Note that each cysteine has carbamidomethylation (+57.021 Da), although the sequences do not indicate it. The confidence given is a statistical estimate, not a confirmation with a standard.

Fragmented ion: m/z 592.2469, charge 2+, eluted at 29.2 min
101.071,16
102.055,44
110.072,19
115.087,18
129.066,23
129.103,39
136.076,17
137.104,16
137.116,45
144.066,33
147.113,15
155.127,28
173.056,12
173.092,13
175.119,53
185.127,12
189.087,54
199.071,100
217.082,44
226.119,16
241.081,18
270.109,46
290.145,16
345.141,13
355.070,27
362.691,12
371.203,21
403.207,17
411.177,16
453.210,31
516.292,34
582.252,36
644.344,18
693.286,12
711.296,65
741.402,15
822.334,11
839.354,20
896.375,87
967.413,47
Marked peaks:
y1 +R: 175.119
y2 +D: 290.145
y3 +Y: 453.210
y4 +E: 582.252
y5 +E: 711.296
y6 +Q: 839.354
y7 +G: 896.375
y8 +A: 967.413
b2 +DT: 217.082
b4 +AG: 345.141
y5-H2O: 693.286
y6-NH3: 822.334
y6-H2O++: 411.177
b2-H2O: 199.071
b3-H2O: 270.109
a2: 189.087
int. AG: 129.066
int. TA: 173.092
Imm-Q: 101.071
Imm-E: 102.055
Imm-Y: 136.076
Shortlist:
#1 DTAGQEEYDR 99%
PTMs: none | Calculated monoisotopic mass: 1182.4789 Da | Explained intensity: 65% | Backbone bonds with an ion: 8 of 9 | Protein's organism: Homo sapiens | Measured neutral mass: 1182.479 Da | Order not shown by the fragments: D1-T2

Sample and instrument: Organism(s): Homo sapiens. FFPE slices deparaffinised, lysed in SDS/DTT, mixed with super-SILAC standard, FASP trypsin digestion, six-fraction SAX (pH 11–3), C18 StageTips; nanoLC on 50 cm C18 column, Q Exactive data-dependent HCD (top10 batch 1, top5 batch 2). Fragment ions were generated by HCD.